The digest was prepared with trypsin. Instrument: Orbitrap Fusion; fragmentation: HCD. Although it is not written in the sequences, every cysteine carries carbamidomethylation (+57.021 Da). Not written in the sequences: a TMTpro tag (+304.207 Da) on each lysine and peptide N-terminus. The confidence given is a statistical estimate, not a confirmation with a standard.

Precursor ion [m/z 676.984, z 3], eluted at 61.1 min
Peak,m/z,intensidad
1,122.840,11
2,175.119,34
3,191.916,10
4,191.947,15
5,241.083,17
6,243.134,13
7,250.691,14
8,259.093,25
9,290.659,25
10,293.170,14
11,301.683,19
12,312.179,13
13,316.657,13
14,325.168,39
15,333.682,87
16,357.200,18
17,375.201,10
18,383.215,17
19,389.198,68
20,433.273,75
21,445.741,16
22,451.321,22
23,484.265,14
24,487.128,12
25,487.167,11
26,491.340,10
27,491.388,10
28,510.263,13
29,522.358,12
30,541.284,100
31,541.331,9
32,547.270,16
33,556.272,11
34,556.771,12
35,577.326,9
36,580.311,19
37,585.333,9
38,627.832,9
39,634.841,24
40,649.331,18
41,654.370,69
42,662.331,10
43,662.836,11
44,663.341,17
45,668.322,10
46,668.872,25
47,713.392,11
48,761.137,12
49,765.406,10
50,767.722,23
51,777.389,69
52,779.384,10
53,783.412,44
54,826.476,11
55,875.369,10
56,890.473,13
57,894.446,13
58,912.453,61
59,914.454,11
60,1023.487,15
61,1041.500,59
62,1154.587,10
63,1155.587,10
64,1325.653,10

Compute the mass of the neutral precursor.
2027.930 Da, the result of (m/z minus 1.00728) times 3.

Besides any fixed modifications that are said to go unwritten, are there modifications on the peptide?
Yes (oxidation on M2 and phosphorylation on S3).

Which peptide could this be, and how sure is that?
QM(ox)S(ph)QLEEELGTAHR (99%)

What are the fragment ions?
mz,ion
175.119,y1+
241.083,internal EE-H2O
243.134,internal LE
259.093,internal EE
312.179,y2+
383.215,y3+
433.273,b1+
484.265,y4+
541.284,y5+
580.311,b2+
649.331,b3-H3PO4+
654.370,y6+
765.406,y7-H2O+
777.389,b4-H3PO4+
783.412,y7+
875.369,b4+
890.473,b5-H3PO4+
894.446,y8-H2O+
912.453,y8+
1023.487,y9-H2O+
1041.500,y9+
1154.587,y10+
1155.587,y10+ isotope

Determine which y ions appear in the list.
y1, y2, y3, y4, y5, y6, y7, y8, y9 and y10.

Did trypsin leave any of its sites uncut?
The peptide contains none.

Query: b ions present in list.
b1, b2 and b4.